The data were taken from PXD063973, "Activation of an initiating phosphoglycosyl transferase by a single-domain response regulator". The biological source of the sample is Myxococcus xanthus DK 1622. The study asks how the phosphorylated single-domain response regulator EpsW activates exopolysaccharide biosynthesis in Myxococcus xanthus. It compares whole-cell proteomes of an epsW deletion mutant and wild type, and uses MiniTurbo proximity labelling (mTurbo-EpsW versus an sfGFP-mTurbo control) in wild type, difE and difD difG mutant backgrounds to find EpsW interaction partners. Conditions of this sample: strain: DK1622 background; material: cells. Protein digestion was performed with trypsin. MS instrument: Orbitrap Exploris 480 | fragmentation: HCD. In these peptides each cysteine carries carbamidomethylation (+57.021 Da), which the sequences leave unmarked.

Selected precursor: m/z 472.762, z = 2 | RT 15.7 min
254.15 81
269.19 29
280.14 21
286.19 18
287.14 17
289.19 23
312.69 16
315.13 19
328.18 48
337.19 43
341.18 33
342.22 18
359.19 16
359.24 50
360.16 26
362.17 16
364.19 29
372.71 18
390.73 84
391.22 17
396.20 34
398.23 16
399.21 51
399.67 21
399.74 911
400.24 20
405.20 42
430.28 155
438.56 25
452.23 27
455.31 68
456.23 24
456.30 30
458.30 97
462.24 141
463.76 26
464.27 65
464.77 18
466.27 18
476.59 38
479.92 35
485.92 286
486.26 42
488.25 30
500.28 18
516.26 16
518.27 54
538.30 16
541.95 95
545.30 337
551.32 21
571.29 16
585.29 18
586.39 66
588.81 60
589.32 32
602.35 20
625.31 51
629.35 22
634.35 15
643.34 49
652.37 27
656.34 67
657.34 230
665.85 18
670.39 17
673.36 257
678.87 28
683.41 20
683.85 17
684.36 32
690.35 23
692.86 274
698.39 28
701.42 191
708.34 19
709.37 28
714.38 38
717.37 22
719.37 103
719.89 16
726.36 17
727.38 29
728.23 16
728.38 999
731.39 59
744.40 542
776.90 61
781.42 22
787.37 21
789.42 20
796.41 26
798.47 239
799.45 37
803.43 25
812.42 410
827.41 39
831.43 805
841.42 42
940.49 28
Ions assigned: y(8) 831.43, y(7) 744.40, y(5) 545.30, y(6) 673.36, y(4) 430.28, b(3)-18 254.15, y(6)-17 656.34, y(3) 359.24, y(6)-18(2+) 328.18, y(6)(2+) 337.19, y(7)-17(2+) 364.19, y(7)-17 727.38, parent-18(2+) 463.76, internal AQD 315.13, y(7)(2+) 372.71, y(3)-17 342.22, internal SAQ 287.14
Putative peptide: ISAQDALAR
How sure: 99%
PTMs: none; Elemental formula: C39H69N13O14; Monoisotopic mass: 943.5087 Da; Bonds covered: 6 of 8; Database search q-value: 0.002; Observed mass: 943.509 Da; Specificity: one end was not made by the enzyme; Residues the ladder does not order: L7-R9